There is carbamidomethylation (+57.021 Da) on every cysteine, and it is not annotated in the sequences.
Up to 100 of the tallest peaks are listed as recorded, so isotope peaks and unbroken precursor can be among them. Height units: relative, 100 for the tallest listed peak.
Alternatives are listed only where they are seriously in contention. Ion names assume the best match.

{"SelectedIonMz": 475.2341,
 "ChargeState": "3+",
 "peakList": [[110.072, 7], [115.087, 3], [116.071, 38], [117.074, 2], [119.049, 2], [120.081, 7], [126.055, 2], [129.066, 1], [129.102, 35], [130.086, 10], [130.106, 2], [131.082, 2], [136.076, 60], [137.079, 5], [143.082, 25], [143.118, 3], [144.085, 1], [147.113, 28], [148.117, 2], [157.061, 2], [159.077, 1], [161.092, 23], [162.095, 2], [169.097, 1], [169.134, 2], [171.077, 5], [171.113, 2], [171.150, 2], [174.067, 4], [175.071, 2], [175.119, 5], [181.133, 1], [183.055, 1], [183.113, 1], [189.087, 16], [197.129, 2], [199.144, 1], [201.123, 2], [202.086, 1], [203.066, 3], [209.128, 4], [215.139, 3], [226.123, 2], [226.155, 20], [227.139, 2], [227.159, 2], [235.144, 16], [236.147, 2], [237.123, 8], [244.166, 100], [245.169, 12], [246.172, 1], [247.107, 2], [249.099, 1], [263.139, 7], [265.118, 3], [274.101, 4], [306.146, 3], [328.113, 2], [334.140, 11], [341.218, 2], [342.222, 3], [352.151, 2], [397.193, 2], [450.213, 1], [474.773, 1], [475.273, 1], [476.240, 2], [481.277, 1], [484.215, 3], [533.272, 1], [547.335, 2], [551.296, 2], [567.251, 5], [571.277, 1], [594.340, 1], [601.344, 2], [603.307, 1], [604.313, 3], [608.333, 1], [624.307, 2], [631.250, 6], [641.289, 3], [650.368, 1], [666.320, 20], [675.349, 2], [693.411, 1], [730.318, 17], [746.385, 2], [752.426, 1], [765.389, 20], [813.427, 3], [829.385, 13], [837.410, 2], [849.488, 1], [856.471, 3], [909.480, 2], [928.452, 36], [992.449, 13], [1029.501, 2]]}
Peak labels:
147.113 y1 +K
244.166 y2 +P
571.277 y5 +PDD
189.087 b2 +ST
352.151 b3 +Y
129.102 y1-18
130.086 y1-17
226.155 y2-18
227.139 y2-17
909.480 y8-64
171.077 b2-18
334.140 b3-18
161.092 a2
328.113 internal PDD
484.215 internal RPDD
136.076 imm(Y)
130.106 y1-18 13C
137.079 imm(Y) 13C
148.117 y1 13C
162.095 a2 13C
227.159 y2-18 13C
245.169 y2 13C
246.172 y2 13C2
Candidates:
1. STYVVM(+15.99)RPDDPK | good
Elemental formula: C61H98N16O21S | Share of listed intensity explained: 49% | Cleavages seen: 5 of 11 | Precursor neutral mass: 1422.680 Da

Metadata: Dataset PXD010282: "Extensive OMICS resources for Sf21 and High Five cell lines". Species in the dataset: Spodoptera frugiperda and Trichoplusia ni. The sample: strain: Sf21; material: cells; extract: tryptic peptides, high pH reversed-phase prefractionated; method: MaxQuant Andromeda peak list, HCD FTMS. Enzyme: trypsin. Fragments with a clear isotope pattern were recalculated as singly charged ions.